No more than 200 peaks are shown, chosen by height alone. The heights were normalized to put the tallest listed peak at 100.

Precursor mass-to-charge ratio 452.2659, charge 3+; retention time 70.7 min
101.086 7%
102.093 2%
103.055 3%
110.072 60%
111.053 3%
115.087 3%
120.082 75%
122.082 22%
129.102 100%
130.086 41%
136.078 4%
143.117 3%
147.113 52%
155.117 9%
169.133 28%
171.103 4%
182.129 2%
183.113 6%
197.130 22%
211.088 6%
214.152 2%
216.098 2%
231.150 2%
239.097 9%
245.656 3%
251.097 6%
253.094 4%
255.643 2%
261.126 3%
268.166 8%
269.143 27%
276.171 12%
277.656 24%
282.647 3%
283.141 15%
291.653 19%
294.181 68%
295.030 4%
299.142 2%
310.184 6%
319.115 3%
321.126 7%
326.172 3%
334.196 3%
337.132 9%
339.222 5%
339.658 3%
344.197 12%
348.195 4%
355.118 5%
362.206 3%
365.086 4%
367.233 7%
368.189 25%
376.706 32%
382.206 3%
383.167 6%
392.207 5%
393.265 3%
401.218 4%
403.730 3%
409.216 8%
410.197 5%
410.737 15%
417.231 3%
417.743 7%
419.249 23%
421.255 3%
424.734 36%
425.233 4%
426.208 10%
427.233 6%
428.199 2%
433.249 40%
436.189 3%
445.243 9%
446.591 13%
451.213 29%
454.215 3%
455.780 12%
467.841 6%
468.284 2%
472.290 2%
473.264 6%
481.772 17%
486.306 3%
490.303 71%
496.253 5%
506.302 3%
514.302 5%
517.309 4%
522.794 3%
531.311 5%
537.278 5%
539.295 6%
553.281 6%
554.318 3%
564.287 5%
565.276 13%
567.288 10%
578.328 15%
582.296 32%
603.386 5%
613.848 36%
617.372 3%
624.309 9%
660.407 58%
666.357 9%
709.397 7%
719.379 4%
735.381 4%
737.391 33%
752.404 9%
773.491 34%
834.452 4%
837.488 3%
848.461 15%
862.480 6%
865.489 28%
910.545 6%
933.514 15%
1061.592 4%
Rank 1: KAGSTHLGLPVFK (prob. 99%)
Molecular formula: C63H103N17O16
Precursor error: -0.7 ppm
Intensity explained: 69%
Bonds covered: 11 of 12
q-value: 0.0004
Observed mass: 1353.776 Da
Stretches of unproven order: G3-S4
Explained peaks:
m/z 110.072: immonium H
m/z 120.082: immonium F
m/z 129.102: y1-H2O
m/z 130.086: y1-NH3
m/z 147.113: y1
m/z 182.129: b2-H2O
m/z 183.113: b2-NH3
m/z 197.130: y3++
m/z 216.098: int AGS
m/z 245.656: y4++
m/z 268.166: int GLP
m/z 276.171: y2-H2O
m/z 282.647: b6-H2O++
m/z 283.141: b6-NH3++
m/z 291.653: b6++
m/z 294.181: y2
m/z 344.197: b4
m/z 348.195: b7++
m/z 367.233: int GLPV
m/z 368.189: b8-NH3++
m/z 376.706: b8++
m/z 383.167: int GSTH
m/z 409.216: int THLG
m/z 421.255: int HLGL
m/z 424.734: b9-NH3++
m/z 425.233: b9-NH3++ isotope
m/z 427.233: b5-H2O
m/z 433.249: b9++
m/z 445.243: b5
m/z 446.591: prec-NH3+++
m/z 455.780: y8++
m/z 472.290: y4-H2O
m/z 473.264: b10-NH3++
m/z 481.772: b10++
m/z 490.303: y4
m/z 506.302: y9++
m/z 522.794: b11-NH3++
m/z 531.311: b11++
m/z 564.287: b6-H2O
m/z 565.276: b6-NH3
m/z 578.328: y11++
m/z 582.296: b6
m/z 603.386: y5
m/z 613.848: y12++
m/z 660.407: y6
m/z 735.381: b8-NH3
m/z 752.404: b8
m/z 773.491: y7
m/z 837.488: a9
m/z 848.461: b9-NH3
m/z 865.489: b9
m/z 910.545: y8

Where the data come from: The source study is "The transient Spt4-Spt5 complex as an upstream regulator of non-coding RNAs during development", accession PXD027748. Species sampled: Paramecium tetraurelia. Sample conditions: material: whole-cell extract; time: beginning of sexual cycle (meiosis); medium: WGP medium, then starved; extract: anti-FLAG immunoprecipitate. The enzyme used for digestion was trypsin. Spectra from Q Exactive.